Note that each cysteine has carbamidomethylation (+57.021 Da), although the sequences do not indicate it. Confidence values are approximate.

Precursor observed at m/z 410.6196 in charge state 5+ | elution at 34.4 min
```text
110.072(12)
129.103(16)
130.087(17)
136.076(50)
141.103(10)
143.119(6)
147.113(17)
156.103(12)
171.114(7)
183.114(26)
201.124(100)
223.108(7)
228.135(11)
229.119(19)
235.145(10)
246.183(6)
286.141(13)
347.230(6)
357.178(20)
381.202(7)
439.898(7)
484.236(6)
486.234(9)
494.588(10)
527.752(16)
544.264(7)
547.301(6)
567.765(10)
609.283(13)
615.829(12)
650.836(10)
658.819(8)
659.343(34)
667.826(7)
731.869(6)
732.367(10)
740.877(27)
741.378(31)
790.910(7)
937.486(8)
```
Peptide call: IDIGAVYSHRPNQHNTVK 0.99
Modified residues: none
Molecular formula: C89H141N29O27
Monoisotopic mass: 2048.0552 Da
Mass error: +3.1 ppm
Intensity explained: 76%
Protein: DNA primase small subunit (PRIM1, P49642)
Location: 78-95
Precursor neutral mass: 2048.062 Da
Matched peaks: 147.113 = y1+, 246.183 = y2+, 347.230 = y3+, 937.486 = y8+, 547.301 = y9++, 615.829 = y10++, 659.343 = y11++, 439.898 = y11+++, 740.877 = y12++, 229.119 = b2+, 129.103 = y1-H2O+, 130.087 = y1-NH3+, 650.836 = y11-NH3++, 731.869 = y12-H2O++, 732.367 = y12-NH3++, 201.124 = a2+, 143.119 = int(IG-CO), 171.114 = int(IG), 228.135 = int(GAV), 286.141 = int(DIG), 357.178 = int(DIGA), 381.202 = int(SHR), 544.264 = int(YSHR), 110.072 = immonium H, 136.076 = immonium Y, 741.378 = y12++ iso1

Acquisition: Organism of origin: Homo sapiens. The peptides come from proteins digested with trypsin. Ion dissociation was performed by HCD.